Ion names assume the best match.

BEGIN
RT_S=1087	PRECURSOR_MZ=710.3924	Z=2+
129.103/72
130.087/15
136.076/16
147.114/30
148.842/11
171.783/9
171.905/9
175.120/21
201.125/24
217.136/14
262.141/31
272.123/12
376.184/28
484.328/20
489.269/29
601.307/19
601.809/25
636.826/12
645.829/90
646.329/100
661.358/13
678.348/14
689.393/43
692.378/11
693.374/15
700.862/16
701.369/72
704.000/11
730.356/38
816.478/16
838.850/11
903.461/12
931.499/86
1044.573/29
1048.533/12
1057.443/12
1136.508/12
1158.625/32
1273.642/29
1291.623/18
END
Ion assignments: 147.11 (y1+ +K); 262.14 (y2+ +D); 376.18 (y3+ +N); 489.27 (y4+ +I); 816.48 (b7+); 931.50 (b8+ +D); 1044.57 (b9+ +I); 1158.63 (b10+ +N); 1273.64 (b11+ +D); 129.10 (y1-H2O+); 130.09 (y1-NH3+); 701.37 (parent-H2O++); 272.12 (internal GVD); 136.08 (immonium Y)
Candidate sequences:
1. VYRLQGVDINDK (confidence 0.90)
Modified residues: none
Precursor error: +13.0 ppm
Share of listed intensity explained: 46%
Protein's organism: Acididesulfobacillus acetoxydans
Neutral mass: 1418.770 Da
Residues whose order the peaks leave open: V1-V7

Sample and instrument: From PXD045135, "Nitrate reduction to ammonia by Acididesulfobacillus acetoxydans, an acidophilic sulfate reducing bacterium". The sample was prepared from Acididesulfobacillus acetoxydans. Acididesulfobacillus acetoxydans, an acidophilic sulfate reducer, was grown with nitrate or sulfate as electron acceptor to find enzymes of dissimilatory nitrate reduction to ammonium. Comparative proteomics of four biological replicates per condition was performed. Conditions of this sample: strain: DSM 29876; material: cells; medium: anoxic basal medium with glycerol and yeast extract; time: mid-exponential phase; treatment: nitrate as electron acceptor (20 mM nitrate). The sample was digested using trypsin. Instrument: Orbitrap Exploris 480; fragmentation: HCD.